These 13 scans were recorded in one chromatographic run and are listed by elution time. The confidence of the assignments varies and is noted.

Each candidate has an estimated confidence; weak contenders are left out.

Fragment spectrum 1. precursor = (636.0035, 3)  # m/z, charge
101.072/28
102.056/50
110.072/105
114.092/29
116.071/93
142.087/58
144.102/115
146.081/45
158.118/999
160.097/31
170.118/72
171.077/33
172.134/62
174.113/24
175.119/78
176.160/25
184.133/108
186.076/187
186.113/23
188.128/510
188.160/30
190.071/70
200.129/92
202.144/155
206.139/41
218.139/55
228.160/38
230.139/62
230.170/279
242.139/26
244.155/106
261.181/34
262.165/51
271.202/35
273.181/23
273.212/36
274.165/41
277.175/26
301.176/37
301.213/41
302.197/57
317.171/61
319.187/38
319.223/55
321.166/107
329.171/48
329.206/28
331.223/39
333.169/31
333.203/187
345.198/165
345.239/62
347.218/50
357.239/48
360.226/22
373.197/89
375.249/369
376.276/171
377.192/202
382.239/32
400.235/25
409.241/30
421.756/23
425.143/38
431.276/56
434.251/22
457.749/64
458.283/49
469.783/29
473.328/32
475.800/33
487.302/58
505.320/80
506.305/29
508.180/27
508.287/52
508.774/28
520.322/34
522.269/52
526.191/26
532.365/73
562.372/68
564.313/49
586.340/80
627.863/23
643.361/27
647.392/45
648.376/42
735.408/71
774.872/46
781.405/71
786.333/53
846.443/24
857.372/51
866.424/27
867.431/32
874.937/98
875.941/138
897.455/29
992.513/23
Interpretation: (+229.16)-DLQGRDEQSE(+14.02)EK(+229.16) (prob. 0.40); something unlisted (prob. 0.60)
Fragment matches:
ion	m/z
tag ion	230.170
y1	376.276
b1	345.198
y2-H2O^2	244.155
y2	505.320
b3	586.340
y11^2	781.405
y4	735.408
b6^2	457.749
b7^2	522.269
immonium E	102.056
b2	458.283
y3	648.376
immonium Q	101.072
b4	643.361
b5^2	400.235
y5-NH3	846.443
y6	992.513

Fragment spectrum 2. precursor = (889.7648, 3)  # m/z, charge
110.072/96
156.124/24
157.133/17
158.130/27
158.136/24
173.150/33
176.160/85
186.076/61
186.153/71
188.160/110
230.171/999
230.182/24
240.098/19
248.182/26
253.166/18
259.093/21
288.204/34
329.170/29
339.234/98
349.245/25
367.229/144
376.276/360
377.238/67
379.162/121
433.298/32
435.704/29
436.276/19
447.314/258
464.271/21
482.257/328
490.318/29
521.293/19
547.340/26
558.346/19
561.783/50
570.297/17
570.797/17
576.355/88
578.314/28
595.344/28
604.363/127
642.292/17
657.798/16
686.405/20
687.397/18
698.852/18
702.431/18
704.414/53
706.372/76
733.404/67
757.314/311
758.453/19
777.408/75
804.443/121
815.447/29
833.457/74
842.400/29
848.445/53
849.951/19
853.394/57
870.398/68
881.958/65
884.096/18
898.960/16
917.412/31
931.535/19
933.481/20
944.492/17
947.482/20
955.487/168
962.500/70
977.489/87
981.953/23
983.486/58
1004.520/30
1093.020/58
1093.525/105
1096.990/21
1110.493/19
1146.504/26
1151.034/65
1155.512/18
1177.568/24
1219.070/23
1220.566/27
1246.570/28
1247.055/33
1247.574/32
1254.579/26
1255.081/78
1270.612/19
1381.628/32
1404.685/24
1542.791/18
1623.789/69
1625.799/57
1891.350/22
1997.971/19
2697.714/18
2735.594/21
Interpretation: (+229.16)-HDC(+57.02)DLLREQYE(+14.02)EEMEAK(+229.16) (prob. 0.55); (+229.16)-HDC(+57.02)DLLREQYEE(+14.02)EMEAK(+229.16) (prob. 0.15); (+229.16)-HDC(+57.02)DLLREQYEEE(+14.02)MEAK(+229.16) (prob. 0.15); something unlisted (prob. 0.15)
Fragment matches under the best match:
ion	m/z
tag ion	230.171
y1	376.276
b2	482.257
b4	757.314
y2	447.314
a6	955.487
b1	367.229
b4^2	379.162
y15^2	1093.525
a1	339.234
immonium H	110.072
y3	576.355
b5	870.398
y16^2	1151.034
b6	983.486
b7-NH3^2	561.783
b5^2	435.704
a5	842.400
b16^2	1146.504
y8-NH3	1254.579
y3-H2O	558.346
b9^2	698.852
precursor-NH3^3	884.096
b7^2 iso1	570.797
b3	642.292
b7^2	570.297

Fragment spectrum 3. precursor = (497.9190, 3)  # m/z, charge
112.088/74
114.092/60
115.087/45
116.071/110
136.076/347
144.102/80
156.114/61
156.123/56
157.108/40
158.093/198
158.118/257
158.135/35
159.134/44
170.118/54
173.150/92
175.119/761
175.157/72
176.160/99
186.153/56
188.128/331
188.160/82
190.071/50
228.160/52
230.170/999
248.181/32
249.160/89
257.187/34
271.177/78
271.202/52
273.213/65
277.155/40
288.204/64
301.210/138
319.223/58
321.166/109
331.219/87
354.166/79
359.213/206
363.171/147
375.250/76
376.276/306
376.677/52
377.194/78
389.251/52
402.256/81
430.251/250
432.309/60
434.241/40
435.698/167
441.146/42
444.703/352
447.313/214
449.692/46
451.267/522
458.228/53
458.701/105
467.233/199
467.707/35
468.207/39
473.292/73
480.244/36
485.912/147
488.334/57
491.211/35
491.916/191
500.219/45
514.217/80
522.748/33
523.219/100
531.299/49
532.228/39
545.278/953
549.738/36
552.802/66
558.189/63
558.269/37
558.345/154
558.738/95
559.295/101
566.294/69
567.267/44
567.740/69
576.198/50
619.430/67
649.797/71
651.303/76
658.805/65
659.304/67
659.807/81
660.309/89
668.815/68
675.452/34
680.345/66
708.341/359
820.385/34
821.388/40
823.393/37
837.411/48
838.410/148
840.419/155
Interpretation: no confident match

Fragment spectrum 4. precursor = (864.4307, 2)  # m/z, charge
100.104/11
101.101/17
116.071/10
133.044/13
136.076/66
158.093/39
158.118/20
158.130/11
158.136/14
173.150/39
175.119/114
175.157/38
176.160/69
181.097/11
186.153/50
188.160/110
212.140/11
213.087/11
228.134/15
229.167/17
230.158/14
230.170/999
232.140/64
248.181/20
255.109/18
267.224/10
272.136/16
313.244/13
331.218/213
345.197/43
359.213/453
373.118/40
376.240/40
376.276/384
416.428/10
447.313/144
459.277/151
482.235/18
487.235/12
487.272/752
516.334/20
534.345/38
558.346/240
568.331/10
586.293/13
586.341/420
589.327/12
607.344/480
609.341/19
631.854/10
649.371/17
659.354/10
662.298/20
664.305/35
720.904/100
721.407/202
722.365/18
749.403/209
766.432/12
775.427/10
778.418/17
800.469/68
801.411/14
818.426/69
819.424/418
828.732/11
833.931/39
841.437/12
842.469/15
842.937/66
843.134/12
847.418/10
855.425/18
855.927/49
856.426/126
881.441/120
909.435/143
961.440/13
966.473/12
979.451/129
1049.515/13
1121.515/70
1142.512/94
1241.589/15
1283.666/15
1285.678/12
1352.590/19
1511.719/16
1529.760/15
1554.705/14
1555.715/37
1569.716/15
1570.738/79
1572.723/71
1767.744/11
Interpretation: (+229.16)-EQVYC(+57.02)PDC(+57.02)AK(+229.16) (prob. 0.99)
Modified residues: a TMT 6/10/11-plex tag on the N-terminus, carbamidomethylation on C5, carbamidomethylation on C8 and a TMT 6/10/11-plex tag on K10
Fragment matches:
ion	m/z
tag ion	230.170
b2	487.272
y3	607.344
b1	359.213
b3	586.341
y5	819.424
y1	376.276
a3	558.346
a1	331.218
b4	749.403
a4	721.407
a2	459.277
y2	447.313
b5	909.435
y6	979.451
a5	881.441
y7	1142.512
b7	1121.515
immonium Y	136.076
int. C(+57.02)PD	373.118
b9	1352.590
precursor-H2O^2	855.425
y4	722.365
y8	1241.589
int. QV	228.134
y5-H2O	801.411
y6-H2O	961.440
immonium C(cam)	133.044
int. PD	213.087
b3-H2O	568.331

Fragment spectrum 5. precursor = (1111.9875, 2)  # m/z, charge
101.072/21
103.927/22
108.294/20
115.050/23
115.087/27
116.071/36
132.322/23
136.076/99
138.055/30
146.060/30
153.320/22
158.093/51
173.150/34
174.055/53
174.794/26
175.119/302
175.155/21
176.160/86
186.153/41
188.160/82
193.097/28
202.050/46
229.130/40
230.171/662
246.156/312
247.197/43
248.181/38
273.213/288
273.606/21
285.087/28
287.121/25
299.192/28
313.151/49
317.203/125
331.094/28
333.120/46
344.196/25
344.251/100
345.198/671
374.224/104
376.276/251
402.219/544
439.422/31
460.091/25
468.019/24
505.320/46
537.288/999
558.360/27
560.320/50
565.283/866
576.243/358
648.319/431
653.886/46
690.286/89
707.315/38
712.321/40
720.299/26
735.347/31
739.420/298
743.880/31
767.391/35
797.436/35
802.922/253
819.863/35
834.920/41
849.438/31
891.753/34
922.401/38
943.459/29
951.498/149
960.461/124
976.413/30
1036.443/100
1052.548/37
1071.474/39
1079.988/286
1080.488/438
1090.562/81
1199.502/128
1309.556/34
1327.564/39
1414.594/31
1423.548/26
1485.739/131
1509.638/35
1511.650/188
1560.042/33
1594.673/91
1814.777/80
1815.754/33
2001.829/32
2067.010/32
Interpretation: (+229.16)-DGYM(+15.99)PSQYNSQNW(+31.99)EAR (prob. 0.85); something unlisted (prob. 0.15)
Modified residues: a TMT 6/10/11-plex tag on the N-terminus, oxidation on M4 and dioxidation on W13
Fragment matches:
ion	m/z
a3	537.288
b3	565.283
b1	345.198
tag ion	230.171
b2	402.219
precursor-CH4SO^2 iso1	1080.488
b4-CH4SO	648.319
y4-NH3	576.243
y2	246.156
y1	175.119
precursor-CH4SO^2	1079.988
y12	1511.650
y9	1199.502
a1	317.203
b7-CH4SO	960.461
a2	374.224
y8	1036.443
immonium Y	136.076
y5-NH3	690.286
y15-CH4SO	1814.777
y1-NH3	158.093
int. PSQ	313.151
int. NW(+31.99)	333.120
y2-NH3	229.130
b4	712.321
y10	1327.564
y7	922.401
y5	707.315
y10-H2O	1309.556
y11	1414.594
immonium Q	101.072

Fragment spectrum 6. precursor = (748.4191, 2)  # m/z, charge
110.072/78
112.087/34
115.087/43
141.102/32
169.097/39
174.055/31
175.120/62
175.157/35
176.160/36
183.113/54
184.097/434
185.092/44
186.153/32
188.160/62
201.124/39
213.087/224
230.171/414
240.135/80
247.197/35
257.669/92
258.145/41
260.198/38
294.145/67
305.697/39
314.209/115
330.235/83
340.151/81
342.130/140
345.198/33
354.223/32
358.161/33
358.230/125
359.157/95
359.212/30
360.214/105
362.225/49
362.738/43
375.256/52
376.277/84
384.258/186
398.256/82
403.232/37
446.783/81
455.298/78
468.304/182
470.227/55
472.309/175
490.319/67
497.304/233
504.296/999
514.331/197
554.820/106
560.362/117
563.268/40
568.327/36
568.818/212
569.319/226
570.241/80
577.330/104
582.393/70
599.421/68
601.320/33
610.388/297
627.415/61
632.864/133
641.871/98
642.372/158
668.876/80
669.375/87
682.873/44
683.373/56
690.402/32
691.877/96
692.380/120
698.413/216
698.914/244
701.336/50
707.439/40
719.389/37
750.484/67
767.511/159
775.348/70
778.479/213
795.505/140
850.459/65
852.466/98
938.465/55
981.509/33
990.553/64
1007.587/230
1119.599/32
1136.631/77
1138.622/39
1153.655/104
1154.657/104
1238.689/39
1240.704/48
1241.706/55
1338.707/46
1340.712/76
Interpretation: (+229.16)-QRLPAPDEK(+100.02)I (prob. 0.90)
Modified residues: a TMT 6/10/11-plex tag on the N-terminus and succinylation on K9
Fragment matches:
ion	m/z
b7^2	504.296
tag ion	230.171
b3-NH3	610.388
b2-NH3	497.304
b7	1007.587
b8^2 iso1	569.319
b5-NH3	778.479
b8^2	568.818
b2	514.331
a5	767.511
int. PDE	342.130
b5	795.505
b1	358.230
y2	360.214
a1	330.235
b5^2	398.256
b6^2	446.783
int. PDEK(+100.02)	570.241
b8	1136.631
a3	599.421
b7-NH3	990.553
b3	627.415
b9^2 iso1	683.373
y5	701.336
b9^2	682.873
b4-NH3	707.439
y9	1138.622
immonium R-NH3	112.087
b8-NH3	1119.599

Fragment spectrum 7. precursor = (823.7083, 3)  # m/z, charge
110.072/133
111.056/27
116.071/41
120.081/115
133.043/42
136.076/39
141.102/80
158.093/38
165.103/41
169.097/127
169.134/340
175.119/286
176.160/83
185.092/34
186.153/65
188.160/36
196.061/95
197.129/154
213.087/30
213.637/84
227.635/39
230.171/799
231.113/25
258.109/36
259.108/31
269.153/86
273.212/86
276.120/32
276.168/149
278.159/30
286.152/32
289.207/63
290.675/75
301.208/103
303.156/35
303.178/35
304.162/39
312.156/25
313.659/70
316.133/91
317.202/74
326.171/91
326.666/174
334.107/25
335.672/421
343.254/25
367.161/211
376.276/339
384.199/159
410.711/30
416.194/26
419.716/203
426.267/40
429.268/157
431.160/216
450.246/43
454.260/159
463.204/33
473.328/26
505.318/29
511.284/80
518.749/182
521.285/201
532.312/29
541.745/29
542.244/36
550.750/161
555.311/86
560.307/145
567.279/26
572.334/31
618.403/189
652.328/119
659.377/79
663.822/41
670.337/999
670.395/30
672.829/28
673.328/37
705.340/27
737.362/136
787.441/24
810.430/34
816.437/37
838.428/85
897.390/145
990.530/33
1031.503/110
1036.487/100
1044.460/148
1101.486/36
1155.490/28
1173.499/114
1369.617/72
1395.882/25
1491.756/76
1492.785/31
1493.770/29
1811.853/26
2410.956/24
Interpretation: (+229.16)-SHTDPAM(+15.99)DPVEFC(+57.02)SEAFQR (prob. 0.99)
Modified residues: a TMT 6/10/11-plex tag on the N-terminus, oxidation on M7 and carbamidomethylation on C13
Fragment matches:
ion	m/z
b4	670.337
tag ion	230.171
b4^2	335.672
int. PV-CO	169.134
y1	175.119
int. DPAM(+15.99)	431.160
b6^2	419.716
y4	521.285
b4-H2O^2	326.666
b8^2	550.750
b5^2	384.199
b2	454.260
int. PV	197.129
y8	1044.460
y7	897.390
y6	737.362
immonium H	110.072
int. PA	169.097
b4-H2O	652.328
immonium F	120.081
y9	1173.499
b8-CH4SO	1036.487
int. PAM(+15.99)	316.133
int. PVE	326.171
b3	555.311
b3-H2O^2	269.153
b6	838.428
int. PA-CO	141.102
b1	317.202
y11	1369.617
a1	289.207
y3	450.246
immonium C(cam)	133.043
a2	426.267
b2^2	227.635
y1-NH3	158.093
b8-H2O^2 iso1	542.244
y2	303.178
int. DP-CO	185.092
a6	810.430
y2-NH3	286.152
int. DP	213.087
b3^2	278.159
b6-H2O^2	410.711
b8-H2O^2	541.745
y9-H2O	1155.490
int. DPV	312.156
int. AM(+15.99)D	334.107

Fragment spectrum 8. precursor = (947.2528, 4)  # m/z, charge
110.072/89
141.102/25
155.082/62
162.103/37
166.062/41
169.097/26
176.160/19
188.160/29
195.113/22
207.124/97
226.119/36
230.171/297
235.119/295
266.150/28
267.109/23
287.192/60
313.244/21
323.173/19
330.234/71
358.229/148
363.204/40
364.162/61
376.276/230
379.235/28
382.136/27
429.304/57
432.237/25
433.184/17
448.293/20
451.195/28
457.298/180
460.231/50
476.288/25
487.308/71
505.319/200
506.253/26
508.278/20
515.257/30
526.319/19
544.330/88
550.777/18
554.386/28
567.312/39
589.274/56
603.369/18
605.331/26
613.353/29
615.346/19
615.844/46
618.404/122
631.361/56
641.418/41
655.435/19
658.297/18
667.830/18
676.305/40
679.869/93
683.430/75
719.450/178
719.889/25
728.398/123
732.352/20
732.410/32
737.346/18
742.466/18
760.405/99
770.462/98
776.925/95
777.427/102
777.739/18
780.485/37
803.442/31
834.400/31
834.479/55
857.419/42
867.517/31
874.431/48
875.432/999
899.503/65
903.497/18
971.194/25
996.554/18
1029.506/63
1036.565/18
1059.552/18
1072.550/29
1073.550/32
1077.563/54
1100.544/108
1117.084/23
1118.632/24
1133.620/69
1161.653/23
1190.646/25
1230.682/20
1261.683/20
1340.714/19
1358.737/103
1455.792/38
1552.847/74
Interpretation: (+229.16)-GAVSSEDPGAPHESPVK(+229.16)EPPPALENDTLEK(+229.16) isolated at M+1 (prob. 0.99)
Modified residues: a TMT 6/10/11-plex tag on the N-terminus, a TMT 6/10/11-plex tag on K17 and a TMT 6/10/11-plex tag on K30
Fragment matches:
ion	m/z
b7	875.432
tag ion	230.171
int. PH	235.119
y1	376.276
y2	505.319
b3	457.298
y4	719.450
b2	358.229
y11^2	728.398
y3	618.404
b10	1100.544
y10	1358.737
y12^2 iso1	777.427
b6	760.405
int. PH-CO	207.124
y12^2	776.925
y10^2	679.869
immonium H	110.072
b4	544.330
int. PVK(+229.16)E	683.430
y12	1552.847
y2-H2O	487.308
a2	330.234
b9	1029.506
int. PG	155.082
int. PHE	364.162
b1	287.192
a3	429.304
b5	631.361
int. PGAPHE	589.274
y5	834.479
y7	1077.563
int. PGAPH	460.231
b7-H2O	857.419
int. SPVK(+229.16)	641.418
int. PPPA	363.204
y11	1455.792
int. PVK(+229.16)EP	780.485
int. PGA	226.119
a10 iso1	1073.550
a6	732.410
a10	1072.550
b5-H2O	613.353
int. PHES	451.195
int. PVK(+229.16)	554.386
int. PPAL	379.235
int. PPA	266.150
int. PPPALE	605.331
int. AP	169.097
int. PPPAL	476.288
y11-NH3^2	719.889
int. AP-CO	141.102
y8	1190.646
b18^2	1117.084
y17^2	1161.653
int. HE	267.109
int. PP	195.113
b13^2	732.352
int. PPALE	508.278
y9	1261.683
b4-H2O	526.319
int. PGAP	323.173
b12^2	667.830
a5	603.369
y7-H2O	1059.552

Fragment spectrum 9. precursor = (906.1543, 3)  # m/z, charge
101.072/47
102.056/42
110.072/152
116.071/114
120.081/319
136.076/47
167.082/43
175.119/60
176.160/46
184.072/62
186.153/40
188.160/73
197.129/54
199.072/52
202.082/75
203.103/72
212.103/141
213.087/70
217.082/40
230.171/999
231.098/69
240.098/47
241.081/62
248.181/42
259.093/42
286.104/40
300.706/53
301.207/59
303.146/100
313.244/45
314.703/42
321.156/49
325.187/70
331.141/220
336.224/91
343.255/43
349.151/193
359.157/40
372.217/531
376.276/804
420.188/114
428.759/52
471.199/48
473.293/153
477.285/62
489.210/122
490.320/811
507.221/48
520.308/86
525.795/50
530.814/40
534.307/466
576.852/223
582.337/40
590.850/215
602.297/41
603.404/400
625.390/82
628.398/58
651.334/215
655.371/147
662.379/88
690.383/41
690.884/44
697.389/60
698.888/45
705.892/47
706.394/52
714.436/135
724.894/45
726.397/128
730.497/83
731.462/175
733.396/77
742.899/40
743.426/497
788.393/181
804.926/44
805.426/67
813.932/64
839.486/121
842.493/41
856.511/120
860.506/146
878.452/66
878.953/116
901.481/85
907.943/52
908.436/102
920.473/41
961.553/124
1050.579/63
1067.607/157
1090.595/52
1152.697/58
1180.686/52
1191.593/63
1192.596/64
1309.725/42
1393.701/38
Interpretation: (+229.16)-IREDLPNLESSE(+14.02)ETEQINK(+229.16) (prob. 0.75); (+229.16)-IREDLPNLE(+14.02)SSEETEQINK(+229.16) (prob. 0.10); something unlisted (prob. 0.15)
Fragment matches under the best match:
ion	m/z
tag ion	230.171
y2	490.320
y1	376.276
b4^2	372.217
b4	743.426
b7^2	534.307
y3	603.404
b8^2	590.850
y4	731.462
b7	1067.607
y2-NH3	473.293
b9^2	655.371
y5	860.506
int. PN	212.103
y4-NH3	714.436
b4-NH3	726.397
y6	961.553
b5-NH3	839.486
b5	856.511
b13^2 iso1	878.953
b11-H2O^2	733.396
int. SE(+14.02)-CO	203.103
int. LPN	325.187
int. SE(+14.02)-H2O	213.087
int. SE(+14.02)	231.098
b12-NH3^2	805.426
b13^2	878.452
b12^2	813.932
b7-NH3	1050.579
b6^2	477.285
a8	1152.697
b3	628.398
int. ES-H2O	199.072
b5^2	428.759
b8	1180.686
y7	1090.595
b7-NH3^2	525.795
immonium Q	101.072
b10^2	698.888
b12-H2O^2	804.926
b1	343.255
b9	1309.725
b3^2	314.703
immonium E	102.056
y5-H2O	842.493
b8-NH3^2	582.337
int. TEQ	359.157
int. ES	217.082

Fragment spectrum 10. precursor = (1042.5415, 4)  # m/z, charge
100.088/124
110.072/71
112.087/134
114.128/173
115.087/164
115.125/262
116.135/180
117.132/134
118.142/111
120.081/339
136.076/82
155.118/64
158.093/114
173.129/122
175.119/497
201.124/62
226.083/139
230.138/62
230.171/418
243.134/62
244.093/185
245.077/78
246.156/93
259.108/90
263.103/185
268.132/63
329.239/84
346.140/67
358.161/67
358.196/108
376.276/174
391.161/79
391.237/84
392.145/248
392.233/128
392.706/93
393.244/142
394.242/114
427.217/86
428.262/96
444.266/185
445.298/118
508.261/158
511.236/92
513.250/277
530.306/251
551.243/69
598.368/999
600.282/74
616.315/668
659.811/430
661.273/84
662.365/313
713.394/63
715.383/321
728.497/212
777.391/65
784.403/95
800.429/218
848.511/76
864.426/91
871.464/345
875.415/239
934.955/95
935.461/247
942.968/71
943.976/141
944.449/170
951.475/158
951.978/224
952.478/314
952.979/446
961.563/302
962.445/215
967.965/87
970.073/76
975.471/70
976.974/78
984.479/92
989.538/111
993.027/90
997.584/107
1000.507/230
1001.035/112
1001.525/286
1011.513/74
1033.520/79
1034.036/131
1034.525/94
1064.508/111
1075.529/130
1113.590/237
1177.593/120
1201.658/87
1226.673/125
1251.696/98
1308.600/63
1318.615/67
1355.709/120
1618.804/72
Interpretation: (+229.16)-VDGDVC(+57.02)SLNEFSITGSTYAPEGEVLK(+229.16)N(-17.03)DK(+229.16)PVR (prob. 0.35); something unlisted (prob. 0.65)
Fragment matches:
ion	m/z
b4	616.315
y1	175.119
tag ion	230.171
immonium F	120.081
b5	715.383
y13^2	961.563
b6	875.415
b7	962.445
y4	728.497
b2	444.266
immonium R-NH3	112.087
b8	1075.529
y1-NH3	158.093
y19^2	1251.696
b1	329.239
immonium Y	136.076
int. NEF	391.161
y11^2	848.511
b10	1318.615

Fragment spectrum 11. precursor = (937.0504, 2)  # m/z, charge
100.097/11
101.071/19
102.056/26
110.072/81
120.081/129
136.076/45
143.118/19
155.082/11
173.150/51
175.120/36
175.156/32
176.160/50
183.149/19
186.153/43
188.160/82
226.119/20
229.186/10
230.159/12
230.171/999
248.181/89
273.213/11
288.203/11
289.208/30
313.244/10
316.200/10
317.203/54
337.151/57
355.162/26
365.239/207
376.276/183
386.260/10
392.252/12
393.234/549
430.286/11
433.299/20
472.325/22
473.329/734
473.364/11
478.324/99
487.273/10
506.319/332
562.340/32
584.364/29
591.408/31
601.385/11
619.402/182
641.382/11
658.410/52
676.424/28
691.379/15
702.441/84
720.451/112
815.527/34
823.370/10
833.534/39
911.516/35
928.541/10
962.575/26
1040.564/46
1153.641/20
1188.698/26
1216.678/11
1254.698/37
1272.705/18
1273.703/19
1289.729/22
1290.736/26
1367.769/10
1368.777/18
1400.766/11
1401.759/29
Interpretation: (+229.16)-YILTIEN(-17.03)GVGQPK(+229.16) (prob. 0.70); something unlisted (prob. 0.30)
Fragment matches:
ion	m/z
tag ion	230.171
y2	473.329
b1	393.234
b2	506.319
a1	365.239
y1	376.276
b3	619.402
b4	720.451
a2	478.324
b4-H2O	702.441
y4	658.410
y8	1040.564
immonium Y	136.076
b5	833.534
y10	1254.698
y7	911.516
b5-H2O	815.527
a3	591.408
y3-NH3	584.364
immonium E	102.056
b6	962.575
int. QP	226.119
y9	1153.641
b10 iso1	1273.703
immonium Q	101.071
b10	1272.705
y4-NH3	641.382
b11	1400.766
y3	601.385
precursor-NH3^2	928.541
y11	1367.769

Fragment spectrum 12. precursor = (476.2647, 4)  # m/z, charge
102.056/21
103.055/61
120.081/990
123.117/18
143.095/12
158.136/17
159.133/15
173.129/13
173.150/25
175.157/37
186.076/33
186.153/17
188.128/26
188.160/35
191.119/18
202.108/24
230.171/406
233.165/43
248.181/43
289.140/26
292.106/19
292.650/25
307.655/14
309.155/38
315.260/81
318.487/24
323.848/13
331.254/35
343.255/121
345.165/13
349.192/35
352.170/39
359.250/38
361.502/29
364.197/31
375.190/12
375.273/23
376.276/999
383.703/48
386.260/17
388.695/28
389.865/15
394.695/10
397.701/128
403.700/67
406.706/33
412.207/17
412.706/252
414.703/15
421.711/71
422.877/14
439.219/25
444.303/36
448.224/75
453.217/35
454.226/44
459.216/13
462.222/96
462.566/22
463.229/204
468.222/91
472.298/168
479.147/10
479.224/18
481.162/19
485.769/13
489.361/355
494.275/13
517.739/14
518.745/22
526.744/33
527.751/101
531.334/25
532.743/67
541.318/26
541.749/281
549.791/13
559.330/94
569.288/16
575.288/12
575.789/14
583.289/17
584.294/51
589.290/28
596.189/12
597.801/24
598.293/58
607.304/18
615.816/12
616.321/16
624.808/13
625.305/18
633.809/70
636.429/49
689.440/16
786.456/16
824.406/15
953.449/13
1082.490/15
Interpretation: (+229.16)-IESLNEEIAFLK(+229.16) + a calcium ion in place of two protons (+37.947 Da) (site open) (prob. 0.90)
Fragment matches:
ion	m/z
y1	376.276
immonium F	120.081
tag ion	230.171
y2	489.361
b2	472.298
b1	343.255
b3	559.330
a1	315.260
y3	636.429
y1-NH3	359.250
a2	444.303
b3-H2O	541.318
a3	531.334
immonium E	102.056
int. EE(+37.95)IA	481.162
y8-NH3^2	607.304
y8^2 iso1	616.321
b5	786.456
b7	1082.490
y6^2	494.275
y7-H2O^2	549.791
y8^2	615.816

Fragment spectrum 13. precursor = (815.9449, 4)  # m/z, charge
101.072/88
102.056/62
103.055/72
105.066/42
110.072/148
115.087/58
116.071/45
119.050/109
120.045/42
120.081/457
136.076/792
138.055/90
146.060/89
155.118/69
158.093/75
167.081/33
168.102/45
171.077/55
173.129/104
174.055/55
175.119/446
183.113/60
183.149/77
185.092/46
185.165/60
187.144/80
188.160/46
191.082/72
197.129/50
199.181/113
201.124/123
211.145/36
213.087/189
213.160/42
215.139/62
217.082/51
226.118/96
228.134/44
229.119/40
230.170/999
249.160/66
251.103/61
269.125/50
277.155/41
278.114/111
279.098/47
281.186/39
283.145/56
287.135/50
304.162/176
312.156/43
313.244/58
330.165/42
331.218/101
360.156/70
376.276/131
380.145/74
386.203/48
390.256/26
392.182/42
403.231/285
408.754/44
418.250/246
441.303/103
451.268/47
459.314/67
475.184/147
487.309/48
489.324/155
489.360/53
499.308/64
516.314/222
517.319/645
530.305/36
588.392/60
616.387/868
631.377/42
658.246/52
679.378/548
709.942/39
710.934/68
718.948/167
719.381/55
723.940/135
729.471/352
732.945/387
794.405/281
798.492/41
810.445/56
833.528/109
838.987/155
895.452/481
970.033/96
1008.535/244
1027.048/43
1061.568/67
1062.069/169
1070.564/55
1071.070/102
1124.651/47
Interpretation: (+229.16)-TSVVLSW(+3.99)TK(+229.16)PDFDGGSIITDYLVER (prob. 0.85); something unlisted (prob. 0.15)
Modified residues: a TMT 6/10/11-plex tag on the N-terminus, oxidation to kynurenine on W7 and a TMT 6/10/11-plex tag on K9
Fragment matches:
ion	m/z
tag ion	230.170
b4	616.387
immonium Y	136.076
b3	517.319
y5	679.378
y7	895.452
immonium F	120.081
y1	175.119
b9^2	732.945
b5	729.471
y3	403.231
y6	794.405
b2	418.250
y8	1008.535
y4	516.314
int. PD	213.087
y2	304.162
a3	489.324
b11^2	838.987
int. PDFD	475.184
b9-H2O^2	723.940
int. LS	201.124
int. SW(+3.99)	278.114
int. LS-CO	173.129
int. TK(+229.16)-H2O	441.303
b16^2 iso1	1071.070
b1	331.218
b13^2	970.033
int. IT-CO	187.144
y1-NH3	158.093
int. TDY	380.145
int. PDF	360.156
b16-H2O^2	1061.568
int. TK(+229.16)	459.314
int. YL-CO	249.160
b3-H2O	499.308
immonium E	102.056
int. IT	215.139
int. DY-CO	251.103
int. LS-H2O	183.113
a4	588.392
int. VL-CO	185.165
b16^2	1070.564
int. TD	217.082
y2-NH3	287.135
int. IT-H2O	197.129
y3-NH3	386.203
int. DY	279.098
int. PD-CO	185.092
b15^2	1027.048
int. ITD-H2O	312.156
int. DYL	392.182
int. ITD	330.165
int. VL	213.160
int. YL	277.155
b6-H2O	798.492
int. VE	229.119
a2	390.256

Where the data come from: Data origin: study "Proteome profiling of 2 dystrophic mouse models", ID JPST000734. The sample comes from Mus musculus. Experimental condition: strain: C57BL/6 background; material: tibialis anterior muscle; health: mixed: healthy and Duchenne muscular dystrophy models; multiplexed genotypes: wild type, mdx, mdx52 (3 mice each); fraction: IEF fraction 33. The protease here was trypsin. Acquisition details: instrument Q Exactive, fragmentation HCD.